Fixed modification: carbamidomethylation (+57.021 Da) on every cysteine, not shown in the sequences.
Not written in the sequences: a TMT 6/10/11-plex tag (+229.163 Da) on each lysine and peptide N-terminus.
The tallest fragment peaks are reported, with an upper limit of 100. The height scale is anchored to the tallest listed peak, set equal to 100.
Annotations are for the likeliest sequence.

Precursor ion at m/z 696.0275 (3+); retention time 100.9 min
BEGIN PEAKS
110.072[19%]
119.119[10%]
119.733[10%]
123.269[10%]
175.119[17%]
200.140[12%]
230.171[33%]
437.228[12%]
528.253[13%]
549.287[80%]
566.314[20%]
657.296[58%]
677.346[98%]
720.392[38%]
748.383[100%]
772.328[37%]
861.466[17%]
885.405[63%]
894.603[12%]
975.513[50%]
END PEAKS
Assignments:
* 110.072 = immonium H
* 175.119 = y1
* 230.171 = cleaved tag
* 528.253 = y4
* 549.287 = b3
* 657.296 = y5
* 677.346 = b4
* 720.392 = a5
* 748.383 = b5
* 772.328 = y6
* 861.466 = b6
* 885.405 = y7
* 975.513 = b7
Possible sequences:
1) GFDQAINLILDESHER [0.99]
Modified residues: only the fixed ones; Molecular formula: C88[13C]4H145N24[15N]O30; Precursor mass error: -4.2 ppm; Intensity explained: 88%; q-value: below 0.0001; Source protein: U6 snRNA-associated Sm-like protein LSm8 (lsm8, E7EZ02); Species: Danio rerio

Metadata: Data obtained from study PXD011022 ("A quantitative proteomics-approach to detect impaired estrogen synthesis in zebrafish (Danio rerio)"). The sample was sourced from Danio rerio. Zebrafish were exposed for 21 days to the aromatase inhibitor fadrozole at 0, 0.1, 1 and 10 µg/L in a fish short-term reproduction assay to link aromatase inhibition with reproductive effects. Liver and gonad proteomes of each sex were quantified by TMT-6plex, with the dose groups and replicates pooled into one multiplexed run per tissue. Sample conditions: material: testis; time: 21 days exposure. The proteins were cleaved with trypsin. Spectrometer: Q Exactive.